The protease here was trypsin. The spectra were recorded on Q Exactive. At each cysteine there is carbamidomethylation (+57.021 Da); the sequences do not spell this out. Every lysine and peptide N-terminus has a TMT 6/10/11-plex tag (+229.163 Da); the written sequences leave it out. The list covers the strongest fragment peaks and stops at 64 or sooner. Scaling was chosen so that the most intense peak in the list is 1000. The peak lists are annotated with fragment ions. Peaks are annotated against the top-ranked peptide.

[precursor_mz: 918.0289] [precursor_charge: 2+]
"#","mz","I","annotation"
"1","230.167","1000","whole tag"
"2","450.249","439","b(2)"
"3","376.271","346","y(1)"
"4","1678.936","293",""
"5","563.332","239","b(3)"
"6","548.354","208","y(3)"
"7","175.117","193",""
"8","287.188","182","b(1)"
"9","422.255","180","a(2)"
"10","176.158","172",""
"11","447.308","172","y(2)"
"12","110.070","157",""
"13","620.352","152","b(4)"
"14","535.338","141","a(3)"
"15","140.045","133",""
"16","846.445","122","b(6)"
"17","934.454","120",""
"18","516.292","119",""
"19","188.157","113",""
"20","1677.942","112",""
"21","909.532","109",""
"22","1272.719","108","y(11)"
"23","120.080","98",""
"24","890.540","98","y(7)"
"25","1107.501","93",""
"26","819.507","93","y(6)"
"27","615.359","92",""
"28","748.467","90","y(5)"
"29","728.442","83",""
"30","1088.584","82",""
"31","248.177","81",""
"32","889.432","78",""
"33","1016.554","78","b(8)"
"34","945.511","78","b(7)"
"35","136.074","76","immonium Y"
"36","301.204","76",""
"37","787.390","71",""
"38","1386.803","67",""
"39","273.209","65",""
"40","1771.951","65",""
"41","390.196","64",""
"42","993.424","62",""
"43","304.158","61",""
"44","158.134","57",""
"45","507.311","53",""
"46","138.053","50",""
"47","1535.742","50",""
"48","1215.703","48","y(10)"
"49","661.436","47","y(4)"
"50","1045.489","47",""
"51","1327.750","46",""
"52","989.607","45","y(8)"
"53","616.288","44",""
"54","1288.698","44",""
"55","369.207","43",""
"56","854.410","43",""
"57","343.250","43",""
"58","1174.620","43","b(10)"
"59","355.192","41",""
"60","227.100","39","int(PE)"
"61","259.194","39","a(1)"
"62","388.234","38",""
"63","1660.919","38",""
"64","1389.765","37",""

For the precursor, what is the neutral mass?
Subtract 1.00728 from the m/z and multiply the result by 2: 1834.043 Da.

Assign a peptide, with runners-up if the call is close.
GYIGPEVAASITAK
Reliability: firm, 99%

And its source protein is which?
Methyltransferase type 11 domain-containing protein (NEMVEDRAFT_v1g245969, A7SL24), residues 68 to 81.